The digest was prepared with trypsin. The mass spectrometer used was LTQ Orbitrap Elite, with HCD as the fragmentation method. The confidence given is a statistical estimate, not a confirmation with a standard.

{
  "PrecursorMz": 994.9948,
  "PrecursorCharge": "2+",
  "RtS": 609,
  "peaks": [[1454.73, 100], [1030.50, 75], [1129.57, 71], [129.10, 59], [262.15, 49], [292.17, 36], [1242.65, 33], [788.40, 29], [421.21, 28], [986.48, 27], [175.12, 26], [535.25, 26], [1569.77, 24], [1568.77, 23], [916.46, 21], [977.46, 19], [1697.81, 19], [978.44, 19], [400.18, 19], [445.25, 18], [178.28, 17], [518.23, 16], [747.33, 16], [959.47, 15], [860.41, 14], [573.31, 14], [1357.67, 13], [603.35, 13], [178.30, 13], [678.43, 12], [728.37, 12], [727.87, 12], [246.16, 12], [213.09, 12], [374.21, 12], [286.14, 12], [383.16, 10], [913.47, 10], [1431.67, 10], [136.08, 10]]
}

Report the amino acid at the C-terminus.
Arginine [R].

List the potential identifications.
YKENPDIVNQSQQAQAR
Confidence: 0.99

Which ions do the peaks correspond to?
175.12 is y1, 246.16 is y2, 374.21 is y3, 445.25 is y4, 573.31 is y5, 788.40 is y7, 916.46 is y8, 1030.50 is y9, 1129.57 is y10, 1242.65 is y11, 1357.67 is y12, 1454.73 is y13, 727.87 is y13 2+, 1568.77 is y14, 1697.81 is y15, 913.47 is y16 2+, 292.17 is b2, 421.21 is b3, 535.25 is b4, 747.33 is b6, 860.41 is b7, 959.47 is b8, 518.23 is b4-NH3, 986.48 is precursor-NH3 2+, 213.09 is internal PD, 136.08 is imm(Y), 728.37 is y13 2+ iso1, 1569.77 is y14 iso1

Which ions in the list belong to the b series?
b2, b3, b4, b6, b7 and b8.

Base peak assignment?
Identity of m/z 1454.73: y13 - the last 13 residues (PDIVNQSQQAQAR), charge 1+.